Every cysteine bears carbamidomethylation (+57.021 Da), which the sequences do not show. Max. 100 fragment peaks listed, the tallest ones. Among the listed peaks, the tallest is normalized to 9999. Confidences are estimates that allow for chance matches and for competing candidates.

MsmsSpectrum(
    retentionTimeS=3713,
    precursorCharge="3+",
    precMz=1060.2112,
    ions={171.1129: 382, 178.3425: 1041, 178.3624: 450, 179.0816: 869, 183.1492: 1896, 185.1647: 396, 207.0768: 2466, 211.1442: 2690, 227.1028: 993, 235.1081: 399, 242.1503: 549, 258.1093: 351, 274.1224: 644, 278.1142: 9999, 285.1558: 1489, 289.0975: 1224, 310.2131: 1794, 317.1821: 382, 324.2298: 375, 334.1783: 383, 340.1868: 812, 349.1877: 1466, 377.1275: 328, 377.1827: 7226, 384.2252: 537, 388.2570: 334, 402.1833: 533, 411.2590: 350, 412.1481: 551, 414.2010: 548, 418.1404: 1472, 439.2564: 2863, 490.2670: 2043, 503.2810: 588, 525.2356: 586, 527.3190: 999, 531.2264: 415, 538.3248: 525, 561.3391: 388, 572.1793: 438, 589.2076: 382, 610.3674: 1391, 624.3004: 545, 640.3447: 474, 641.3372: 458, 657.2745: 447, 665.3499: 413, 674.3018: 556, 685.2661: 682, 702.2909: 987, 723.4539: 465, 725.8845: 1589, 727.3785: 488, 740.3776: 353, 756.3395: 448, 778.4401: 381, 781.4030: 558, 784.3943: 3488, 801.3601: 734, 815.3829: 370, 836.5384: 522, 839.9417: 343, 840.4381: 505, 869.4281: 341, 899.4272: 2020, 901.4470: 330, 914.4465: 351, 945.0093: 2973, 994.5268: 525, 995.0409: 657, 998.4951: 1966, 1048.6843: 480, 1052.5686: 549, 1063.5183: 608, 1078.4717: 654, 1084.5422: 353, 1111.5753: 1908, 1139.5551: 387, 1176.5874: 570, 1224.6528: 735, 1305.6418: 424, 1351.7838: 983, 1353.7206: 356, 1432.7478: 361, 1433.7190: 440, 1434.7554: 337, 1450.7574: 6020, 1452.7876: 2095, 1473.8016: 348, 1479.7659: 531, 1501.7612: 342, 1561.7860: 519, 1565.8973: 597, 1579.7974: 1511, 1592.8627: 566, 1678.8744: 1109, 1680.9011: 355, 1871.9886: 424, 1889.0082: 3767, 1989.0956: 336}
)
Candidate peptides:
  [+43.0058]-YAVICQENGLVPIVEPEILVDGSHDIQK	90%
Mods: carbamylation on the N-terminus
Explained intensity: 73%
Cleavages seen: 19 of 27
Order not fixed by the main ion series: C5-G9, L10-V11, P12-I13, I26-K28
Marked peaks: 171.1129 -> int AV, 179.0816 -> a1, 183.1492 -> int PI-CO, 207.0768 -> b1, 211.1442 -> int PI, 227.1028 -> int EP, 242.1503 -> int IQ, 258.1093 -> int QE, 274.1224 -> int IC, 278.1142 -> b2, 285.1558 -> int NGL, 289.0975 -> int CQ, 310.2131 -> int LVP, 340.1868 -> int PEI, 349.1877 -> a3, 377.1827 -> b3, 384.2252 -> int NGLV, 388.2570 -> y3, 402.1833 -> int ICQ, 414.2010 -> int ENGL, 418.1404 -> int CQE, 439.2564 -> int PIVE, 490.2670 -> b4, 503.2810 -> y4, 531.2264 -> int ICQE, 640.3447 -> y5, 665.3499 -> int PIVEPE, 725.8845 -> y13++, 727.3785 -> y6, 781.4030 -> y14-H2O++, 784.3943 -> y7, 839.9417 -> y15++, 840.4381 -> y15++ iso1, 899.4272 -> y8, 945.0093 -> y17++, 998.4951 -> y9, 1078.4717 -> b9, 1111.5753 -> y10, 1224.6528 -> y11, 1353.7206 -> y12, 1432.7478 -> y13-H2O, 1433.7190 -> y13-NH3, 1450.7574 -> y13, 1561.7860 -> y14-H2O, 1579.7974 -> y14, 1678.8744 -> y15, 1871.9886 -> y17-NH3, 1889.0082 -> y17

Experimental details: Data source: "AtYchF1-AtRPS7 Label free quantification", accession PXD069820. organism=Arabidopsis thaliana. Conditions of this sample: material: whole seedlings; time: 11 days old. The protease used was trypsin. Spectra from Orbitrap Fusion Lumos, fragmentation method HCD.